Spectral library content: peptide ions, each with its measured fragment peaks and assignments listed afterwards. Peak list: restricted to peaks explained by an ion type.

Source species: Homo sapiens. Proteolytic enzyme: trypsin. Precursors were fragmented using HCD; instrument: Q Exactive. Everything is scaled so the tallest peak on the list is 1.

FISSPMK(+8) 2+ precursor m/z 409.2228
120.081;1.000 Imm-F
137.116;0.086 y1-H2O
155.128;0.133 y1
173.129;0.045 int. IS-CO
201.106;0.054 int. PM-CO
201.124;0.035 int. IS
229.101;0.066 int. PM
233.166;0.510 a2
254.115;0.044 int. SSP-H2O
261.161;0.053 b2
272.124;0.035 int. SSP
286.167;0.047 y2
365.209;0.036 y3-H2O
383.221;0.406 y3
417.211;0.028 b4-H2O
452.244;0.021 y4-H2O
470.253;0.063 y4
539.280;0.064 y5-H2O
557.285;0.389 y5
652.361;0.021 y6-H2O
670.372;0.109 y6
Confidence: 99%

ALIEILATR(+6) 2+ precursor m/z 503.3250
155.082;0.136 int. AT-H2O
157.134;0.750 a2
164.113;0.046 y1-NH3
173.093;0.049 int. AT
181.139;0.162 y1
185.129;0.660 b2
199.181;0.172 int. LI-CO
215.140;0.239 int. IE-CO
227.176;0.056 int. LI
243.134;0.309 int. IE
282.186;0.069 y2
298.214;0.156 b3
336.198;0.057 y3-NH3
353.225;0.233 y3
356.218;0.072 int. LIE
427.257;0.138 b4
466.309;0.451 y4
579.392;0.743 y5
690.421;0.098 y6-H2O
708.436;1.000 y6
821.522;0.642 y7
Confidence: 99%

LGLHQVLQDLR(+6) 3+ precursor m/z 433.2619
101.071;0.109 Imm-Q
110.072;0.344 Imm-H
143.118;0.190 a2
164.113;0.057 y1-NH3
171.113;0.067 b2
181.139;0.212 y1
242.150;0.035 int. LQ
251.151;0.051 int. LH
266.126;0.106 int. HQ
277.196;0.059 y2-NH3
294.223;1.000 y2
308.171;0.091 int. GLH
365.193;0.037 int. HQV
393.262;0.035 a4
409.252;0.170 y3
421.252;0.028 b4
436.231;0.078 int. GLHQ
507.791;0.121 y8 2+
520.281;0.082 y4-NH3
532.293;0.029 b5-NH3
537.310;0.332 y4
549.313;0.131 b5
592.843;0.062 y10 2+
648.384;0.197 b6
650.392;0.211 y5
749.464;0.100 y6
860.494;0.040 y7-NH3
877.526;0.133 y7
Confidence: 99%

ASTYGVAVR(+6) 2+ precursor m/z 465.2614
131.082;0.128 a2
136.076;0.565 Imm-Y
159.077;0.107 b2
181.139;0.395 y1
242.114;0.198 b3-H2O
263.182;0.056 y2-NH3
351.247;0.165 y3
377.221;0.178 y7-H2O 2+
450.313;0.183 y4
507.336;1.000 y5
670.399;0.555 y6
771.446;0.214 y7
Confidence: 99%